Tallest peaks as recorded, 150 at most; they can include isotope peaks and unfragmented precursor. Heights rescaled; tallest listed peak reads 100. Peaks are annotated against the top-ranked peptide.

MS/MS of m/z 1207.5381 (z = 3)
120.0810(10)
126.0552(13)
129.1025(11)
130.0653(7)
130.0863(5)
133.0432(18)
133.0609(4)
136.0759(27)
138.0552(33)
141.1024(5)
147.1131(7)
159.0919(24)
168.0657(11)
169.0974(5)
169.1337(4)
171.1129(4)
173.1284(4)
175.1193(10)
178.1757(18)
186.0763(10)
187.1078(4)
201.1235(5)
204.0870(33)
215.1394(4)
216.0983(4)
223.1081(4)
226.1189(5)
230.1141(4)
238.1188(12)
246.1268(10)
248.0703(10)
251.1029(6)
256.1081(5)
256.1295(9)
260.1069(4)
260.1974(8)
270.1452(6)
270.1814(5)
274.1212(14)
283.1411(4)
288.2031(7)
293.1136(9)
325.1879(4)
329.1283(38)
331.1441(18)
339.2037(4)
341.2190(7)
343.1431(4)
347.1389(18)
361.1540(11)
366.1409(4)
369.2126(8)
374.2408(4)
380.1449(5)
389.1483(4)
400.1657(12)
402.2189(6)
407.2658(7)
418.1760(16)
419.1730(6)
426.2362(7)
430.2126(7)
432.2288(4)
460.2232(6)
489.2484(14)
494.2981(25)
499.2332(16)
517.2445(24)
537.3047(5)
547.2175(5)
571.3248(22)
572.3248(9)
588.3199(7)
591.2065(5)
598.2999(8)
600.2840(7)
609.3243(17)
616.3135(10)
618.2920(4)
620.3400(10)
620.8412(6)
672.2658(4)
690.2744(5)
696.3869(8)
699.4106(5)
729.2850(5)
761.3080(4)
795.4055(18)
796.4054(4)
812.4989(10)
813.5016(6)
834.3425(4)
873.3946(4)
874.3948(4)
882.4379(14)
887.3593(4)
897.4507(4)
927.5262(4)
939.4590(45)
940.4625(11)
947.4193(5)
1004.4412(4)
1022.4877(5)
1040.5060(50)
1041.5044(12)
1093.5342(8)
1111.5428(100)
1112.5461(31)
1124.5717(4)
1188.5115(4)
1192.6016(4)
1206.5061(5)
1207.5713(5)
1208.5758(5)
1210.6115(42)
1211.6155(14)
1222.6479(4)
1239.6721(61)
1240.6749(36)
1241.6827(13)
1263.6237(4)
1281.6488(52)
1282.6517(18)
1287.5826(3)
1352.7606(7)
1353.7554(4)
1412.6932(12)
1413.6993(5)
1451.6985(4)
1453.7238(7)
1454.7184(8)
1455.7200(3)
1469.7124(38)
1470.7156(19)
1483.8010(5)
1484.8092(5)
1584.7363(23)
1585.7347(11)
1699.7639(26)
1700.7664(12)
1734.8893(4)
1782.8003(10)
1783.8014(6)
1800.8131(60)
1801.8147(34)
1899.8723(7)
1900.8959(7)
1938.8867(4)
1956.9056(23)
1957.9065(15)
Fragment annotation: 175.1193 = y1 | 288.2031 = y2 | 571.3248 = y5 | 699.4106 = y6 | 812.4989 = y7 | 927.5262 = y8 | 1239.6721 = y11 | 620.3400 = y11^2 | 1352.7606 = y12 | 1483.8010 = y13 | 274.1212 = b2 | 729.2850 = b5 | 1222.6479 = y11-NH3 | 256.1081 = b2-H2O | 419.1730 = b3-H2O | 246.1268 = a2 | 120.0810 = Imm-F | 133.0432 = Imm-C(cam) | 136.0759 = Imm-Y | 159.0919 = Imm-W | 572.3248 = y5 13C | 620.8412 = y11^2 13C | 813.5016 = y7 13C | 1240.6749 = y11 13C | 1241.6827 = y11 13C2 | 1353.7554 = y12 13C | 1484.8092 = y13 13C
ID: WSYEYTDYEDLC(cam)FDSYMIPTNDLKPGELR
ID confidence: 90%
Modified residues: carbamidomethylation on C12 | Molecular formula: C163H230N36O54S2 | Explained intensity: 19% | Bond coverage: 11 of 28 | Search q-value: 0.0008 | Precursor neutral mass: 3619.592 Da

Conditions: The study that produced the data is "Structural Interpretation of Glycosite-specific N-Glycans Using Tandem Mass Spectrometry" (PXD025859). Conditions of this sample: organism: Mus musculus; material: brain; treatment: untreated; extract: MAX glycopeptide enrichment. The digestion used trypsin. Data were collected with HCD fragmentation on Orbitrap Fusion Lumos.